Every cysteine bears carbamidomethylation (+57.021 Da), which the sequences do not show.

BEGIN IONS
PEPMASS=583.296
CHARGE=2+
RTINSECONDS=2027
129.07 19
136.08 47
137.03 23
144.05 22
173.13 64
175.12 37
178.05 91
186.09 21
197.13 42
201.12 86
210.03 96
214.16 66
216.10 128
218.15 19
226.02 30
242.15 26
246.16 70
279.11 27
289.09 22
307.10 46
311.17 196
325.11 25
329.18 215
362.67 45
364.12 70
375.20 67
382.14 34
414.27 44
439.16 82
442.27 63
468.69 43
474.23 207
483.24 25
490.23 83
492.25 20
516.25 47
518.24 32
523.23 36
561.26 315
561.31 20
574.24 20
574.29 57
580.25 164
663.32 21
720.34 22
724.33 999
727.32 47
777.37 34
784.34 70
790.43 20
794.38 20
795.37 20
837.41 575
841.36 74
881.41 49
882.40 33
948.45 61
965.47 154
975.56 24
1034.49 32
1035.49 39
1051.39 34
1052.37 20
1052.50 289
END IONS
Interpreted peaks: {"175.12": "y1 +R", "246.16": "y2 +A", "375.20": "y3 +E", "490.23": "y4 +D", "561.26": "y5 +A", "724.33": "y6 +Y", "362.67": "y6^2+", "837.41": "y7 +I", "965.47": "y8 +Q", "483.24": "y8^2+", "1052.50": "y9 +S", "201.12": "b2 +IS", "329.18": "b3 +Q", "442.27": "b4 +I", "948.45": "y8-NH3", "474.23": "y8-H2O^2+", "1034.49": "y9-H2O", "518.24": "y9-NH3^2+", "311.17": "b3-H2O", "173.13": "a2", "414.27": "a4", "574.29": "precursor-H2O^2+", "214.16": "internal QI-CO", "216.10": "internal SQ", "242.15": "internal QI", "492.25": "internal SQIY", "136.08": "immonium Y", "1035.49": "y9-H2O M+1"}
Suggested sequence: ISQIYADEAR [confident, 99%]
Elemental formula: C50H80N14O18 | Bond coverage: 9 of 9 | Source protein: Large ribosomal subunit protein uL22 (rplV, Q3ZZL9) | Protein's organism: Dehalococcoides mccartyi | Precursor neutral mass: 1164.577 Da | Order not shown by the fragments: none

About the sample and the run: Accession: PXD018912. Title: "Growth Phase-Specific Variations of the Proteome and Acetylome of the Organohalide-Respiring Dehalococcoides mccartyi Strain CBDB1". Species sampled: Dehalococcoides mccartyi CBDB1. Sample conditions: strain: CBDB1; material: cells; medium: carbonate-buffered synthetic medium with acetate, hydrogen and 1,2,3-trichlorobenzene. enzyme=trypsin.